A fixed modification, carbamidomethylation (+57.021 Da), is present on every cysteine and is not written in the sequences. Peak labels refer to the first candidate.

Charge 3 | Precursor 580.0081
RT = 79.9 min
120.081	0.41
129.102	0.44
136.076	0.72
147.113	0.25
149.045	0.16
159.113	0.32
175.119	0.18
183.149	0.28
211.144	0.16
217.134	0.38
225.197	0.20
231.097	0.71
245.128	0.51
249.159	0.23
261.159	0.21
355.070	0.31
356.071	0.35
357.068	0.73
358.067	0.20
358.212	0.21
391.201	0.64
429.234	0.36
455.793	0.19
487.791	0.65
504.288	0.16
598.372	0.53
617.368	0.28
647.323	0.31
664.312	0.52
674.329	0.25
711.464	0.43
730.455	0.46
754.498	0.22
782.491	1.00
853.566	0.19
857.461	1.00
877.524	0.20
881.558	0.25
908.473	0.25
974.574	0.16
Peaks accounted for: 147.11 (y(1)), 647.32 (y(5)), 857.46 (y(7)), 429.23 (y(7)(2+)), 598.37 (b(6)), 782.49 (b(8)), 881.56 (b(9)), 129.10 (y(1)-H2O), 754.50 (a(8)), 853.57 (a(9))
Match: RGIISALAVPLLEEEK - fairly confident
Modified residues: none | Calculated mass: 1737.0036 Da | Explained intensity: 30% | Precursor neutral mass: 1737.002 Da | Residues the ladder does not order: R1-A6, L7-A8, P10-L11, L12-E15

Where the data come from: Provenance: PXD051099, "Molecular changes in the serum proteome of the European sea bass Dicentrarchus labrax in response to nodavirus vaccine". Organism: Dicentrarchus labrax. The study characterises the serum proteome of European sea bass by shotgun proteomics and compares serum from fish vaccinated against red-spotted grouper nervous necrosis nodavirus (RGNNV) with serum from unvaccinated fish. Experimental condition: material: blood serum. Proteins were proteolysed with trypsin. The instrument used was Orbitrap Exploris 480.